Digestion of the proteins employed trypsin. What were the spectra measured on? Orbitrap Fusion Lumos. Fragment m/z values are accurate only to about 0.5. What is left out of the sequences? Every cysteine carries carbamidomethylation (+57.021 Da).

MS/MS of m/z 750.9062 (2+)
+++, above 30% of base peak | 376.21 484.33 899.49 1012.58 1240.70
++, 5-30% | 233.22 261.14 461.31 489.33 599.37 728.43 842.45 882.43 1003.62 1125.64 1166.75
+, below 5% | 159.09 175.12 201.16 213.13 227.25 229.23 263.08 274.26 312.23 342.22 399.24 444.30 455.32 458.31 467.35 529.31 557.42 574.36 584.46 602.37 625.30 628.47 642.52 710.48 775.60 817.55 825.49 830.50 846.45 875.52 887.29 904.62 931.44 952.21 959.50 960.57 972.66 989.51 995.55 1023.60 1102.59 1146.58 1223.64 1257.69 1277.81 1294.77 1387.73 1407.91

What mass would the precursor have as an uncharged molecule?
From (m/z − 1.00728) × 2 we get 1499.798 Da.

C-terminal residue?
Arginine [R].

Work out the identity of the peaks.
y1 +R 175.12, y4 +PLV 484.33, y5 +D 599.37, y6 +E 728.43, y7 +N 842.45, y8 +G 899.49, y9 +L 1012.58, y10 +L 1125.64, y11 +D 1240.70, y12 +F 1387.73, b2 +LF 261.14, b3 +D 376.21, b4 +L 489.33, b5 +L 602.37, y4-NH3 467.35, y8-NH3 882.43, y9-NH3 995.55, y11-NH3 1223.64, a2 233.22, a4 461.31, a5 574.36, a9 989.51

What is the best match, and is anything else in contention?
LFDLLGNEDPLVR 0.99

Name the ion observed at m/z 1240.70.
The peak at m/z 1240.70 is assigned to y11, which represents the last 11 residues (DLLGNEDPLVR), charge 1+.

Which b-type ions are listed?
b2, b3, b4 and b5.

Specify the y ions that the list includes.
y1, y4, y5, y6, y7, y8, y9, y10, y11 and y12.

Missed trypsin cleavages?
Zero missed sites.